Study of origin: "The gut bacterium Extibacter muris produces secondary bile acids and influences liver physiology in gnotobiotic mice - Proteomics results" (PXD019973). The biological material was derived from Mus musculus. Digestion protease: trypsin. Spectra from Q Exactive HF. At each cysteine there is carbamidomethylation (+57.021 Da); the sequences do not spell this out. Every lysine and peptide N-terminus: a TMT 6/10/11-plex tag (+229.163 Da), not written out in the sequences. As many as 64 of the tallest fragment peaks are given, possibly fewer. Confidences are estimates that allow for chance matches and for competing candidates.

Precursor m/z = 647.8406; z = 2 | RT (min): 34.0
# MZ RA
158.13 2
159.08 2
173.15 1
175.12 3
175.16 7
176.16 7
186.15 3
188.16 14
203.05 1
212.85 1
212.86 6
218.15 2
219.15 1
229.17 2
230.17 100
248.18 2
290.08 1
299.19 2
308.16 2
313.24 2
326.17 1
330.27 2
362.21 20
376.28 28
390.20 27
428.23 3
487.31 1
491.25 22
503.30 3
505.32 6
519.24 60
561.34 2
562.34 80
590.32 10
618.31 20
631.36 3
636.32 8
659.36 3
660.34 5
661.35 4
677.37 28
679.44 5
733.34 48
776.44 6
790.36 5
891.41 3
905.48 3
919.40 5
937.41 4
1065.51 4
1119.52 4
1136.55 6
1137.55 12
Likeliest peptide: CEVN[Deamidated]GEK
Chance of being right: 0.99
Also possible: nothing close
Modified residues: deamidation on N4
Formula: C48[13C]8H93N11[15N]2O19S
Calculated mass: 1293.6640 Da
Matched intensity: 80%
Backbone bonds with an ion: 6 of 6
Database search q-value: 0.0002
Taxon: Mus musculus
Neutral mass: 1293.667 Da
Peak annotations:
whole tag	230.17
a(1)	362.21
y(1)	376.28
b(1)	390.20
y(2)-H2O	487.31
a(2)	491.25
y(2)	505.32
b(2)	519.24
y(3)	562.34
a(3)	590.32
b(3)	618.31
y(4)-H2O	659.36
y(4)-NH3	660.34
y(4)	677.37
b(4)	733.34
y(5)	776.44
b(5)	790.36
a(6)	891.41
y(6)	905.48
b(6)	919.40